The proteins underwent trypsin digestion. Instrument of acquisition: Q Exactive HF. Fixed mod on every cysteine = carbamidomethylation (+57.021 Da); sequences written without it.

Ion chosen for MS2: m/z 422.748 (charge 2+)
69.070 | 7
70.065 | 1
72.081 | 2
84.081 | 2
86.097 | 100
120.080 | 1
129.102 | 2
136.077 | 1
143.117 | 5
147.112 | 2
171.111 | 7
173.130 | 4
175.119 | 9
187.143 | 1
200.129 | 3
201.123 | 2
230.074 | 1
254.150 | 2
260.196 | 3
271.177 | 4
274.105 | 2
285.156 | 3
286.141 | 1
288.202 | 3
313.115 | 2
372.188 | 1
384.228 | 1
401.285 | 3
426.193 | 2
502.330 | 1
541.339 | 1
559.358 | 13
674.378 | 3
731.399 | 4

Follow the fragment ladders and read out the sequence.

The precursor appears at m/z 422.748 with charge 2+; its neutral mass is 843.481 Da.

y-ion series, C-terminus onward, starting at 19.018 (water plus a proton):
y1 175.119: +156.101 = R
y2 288.202: +113.083 = L/I
y3 401.285: +113.083 = L/I
y4 502.330: +101.045 = T
y5 559.358: +57.028 = G
y6 674.378: +115.020 = D
y7 731.399: +57.021 = G
Gap between the last y ion and the whole peptide (MH+): 113.09 = L/I

b ladder (N-terminus first), start = proton (1.007):
b2 171.111: +170.104 = a gap (could be A + V, or G + L/I, in either order)
b3 286.141: +115.030 = D

Answer: the peptide is IGDGTLIR, with calculated mass 843.481 Da. The ladders do not distinguish L from I.

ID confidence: 99%
Peak annotations: [(175.12, "y1 +R"), (288.20, "y2 +I"), (401.29, "y3 +L"), (502.33, "y4 +T"), (559.36, "y5 +G"), (674.38, "y6 +D"), (731.40, "y7 +G"), (171.11, "b2 +IG"), (286.14, "b3 +D"), (271.18, "y2-NH3"), (541.34, "y5-H2O"), (426.19, "b5-H2O"), (143.12, "a2"), (230.07, "int GDG"), (86.10, "imm L/I")]